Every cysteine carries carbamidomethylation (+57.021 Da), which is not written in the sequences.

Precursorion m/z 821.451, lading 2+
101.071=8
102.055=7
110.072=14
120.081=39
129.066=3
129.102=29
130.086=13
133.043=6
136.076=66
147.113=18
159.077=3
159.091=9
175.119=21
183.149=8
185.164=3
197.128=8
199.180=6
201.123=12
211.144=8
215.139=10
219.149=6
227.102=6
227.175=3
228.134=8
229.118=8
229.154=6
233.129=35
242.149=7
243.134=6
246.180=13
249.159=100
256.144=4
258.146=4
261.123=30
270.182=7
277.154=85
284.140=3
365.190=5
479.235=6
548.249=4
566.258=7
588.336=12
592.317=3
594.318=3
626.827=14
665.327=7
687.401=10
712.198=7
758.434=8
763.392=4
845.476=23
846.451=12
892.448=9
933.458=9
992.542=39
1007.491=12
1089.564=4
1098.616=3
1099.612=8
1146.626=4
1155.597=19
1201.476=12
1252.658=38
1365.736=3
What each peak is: 120.081 (imm. F), 129.102 (y_1-H2O), 130.086 (y_1-NH3), 136.076 (imm. Y), 147.113 (y_1), 159.077 (internal-SA), 183.149 (internal-LP-CO), 199.180 (internal-IL-CO), 201.123 (internal-LD-CO), 211.144 (internal-LP), 227.175 (internal-IL), 228.134 (internal-NL), 229.118 (internal-LD), 229.154 (y_2-NH3), 233.129 (internal-PY-CO), 246.180 (y_2), 249.159 (a_2), 258.146 (internal-SAV), 261.123 (internal-PY), 277.154 (b_2), 566.258 (internal-PYFSA), 588.336 (y_5), 626.827 (y_11 2+), 665.327 (internal-PYFSAV), 687.401 (y_6), 758.434 (y_7), 845.476 (y_8), 992.542 (y_9), 1155.597 (y_10), 1252.658 (y_11), 1365.736 (y_12)
Matches:
1. YILPYFSAVNLDVK - 0.99
Molecular formula: C80H120N16O21; Theoretical neutral mass: 1640.8814 Da

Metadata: Sample from Homo sapiens. Conditions of this sample: material: ejaculated spermatozoa. The data were collected using HCD fragmentation.